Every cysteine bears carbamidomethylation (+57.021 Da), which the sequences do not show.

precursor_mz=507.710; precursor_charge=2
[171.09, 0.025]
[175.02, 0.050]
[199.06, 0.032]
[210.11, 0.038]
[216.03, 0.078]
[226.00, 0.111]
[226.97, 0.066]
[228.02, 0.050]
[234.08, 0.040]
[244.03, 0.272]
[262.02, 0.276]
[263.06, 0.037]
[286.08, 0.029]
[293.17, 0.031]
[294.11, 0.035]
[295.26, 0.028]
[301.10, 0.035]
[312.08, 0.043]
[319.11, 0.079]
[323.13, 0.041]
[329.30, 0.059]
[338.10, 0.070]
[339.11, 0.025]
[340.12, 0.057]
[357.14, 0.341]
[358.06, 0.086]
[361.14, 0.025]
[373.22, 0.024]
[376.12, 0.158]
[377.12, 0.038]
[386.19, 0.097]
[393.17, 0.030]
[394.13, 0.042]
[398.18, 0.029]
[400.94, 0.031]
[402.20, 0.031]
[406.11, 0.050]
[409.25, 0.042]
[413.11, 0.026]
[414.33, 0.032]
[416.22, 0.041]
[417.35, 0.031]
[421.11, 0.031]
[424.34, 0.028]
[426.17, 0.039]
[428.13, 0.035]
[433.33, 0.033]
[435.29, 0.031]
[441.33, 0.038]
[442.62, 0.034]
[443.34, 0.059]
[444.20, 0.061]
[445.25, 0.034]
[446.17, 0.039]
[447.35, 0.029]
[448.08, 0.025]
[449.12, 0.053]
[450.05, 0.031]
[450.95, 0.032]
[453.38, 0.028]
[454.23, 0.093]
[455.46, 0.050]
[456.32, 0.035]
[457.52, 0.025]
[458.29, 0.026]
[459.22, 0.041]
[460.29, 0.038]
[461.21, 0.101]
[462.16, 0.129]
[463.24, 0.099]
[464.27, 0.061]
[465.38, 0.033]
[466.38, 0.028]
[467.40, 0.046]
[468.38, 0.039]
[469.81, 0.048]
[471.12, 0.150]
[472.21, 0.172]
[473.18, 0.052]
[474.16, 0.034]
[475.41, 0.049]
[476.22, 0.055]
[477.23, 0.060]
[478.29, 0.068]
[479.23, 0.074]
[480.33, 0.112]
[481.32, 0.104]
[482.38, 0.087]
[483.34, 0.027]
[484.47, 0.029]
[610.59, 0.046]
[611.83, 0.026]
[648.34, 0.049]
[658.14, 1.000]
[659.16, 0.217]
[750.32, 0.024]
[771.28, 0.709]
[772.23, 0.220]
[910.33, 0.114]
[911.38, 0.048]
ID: NEICCYR, 0.90
Modifications: only the fixed ones
Calculated monoisotopic mass: 1013.4059 Da
Explained intensity: 39%
Species: Trypanosoma cruzi
Order not fixed by the main ion series: N1-E2
Explained peaks:
175.02 y1
216.03 a2
226.00 b2-18
244.03 b2
338.10 y2
340.12 b3-17
357.14 b3
358.06 b3 iso1
386.19 y5^2+
658.14 y4
771.28 y5
772.23 y5 iso1

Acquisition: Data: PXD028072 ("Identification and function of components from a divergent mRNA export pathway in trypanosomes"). Species sampled: Trypanosoma cruzi Dm28c. Protein digestion was performed with trypsin. Tandem mass spectra were obtained on LTQ Orbitrap XL ETD. Expect fragment mass errors of up to 0.5 m/z.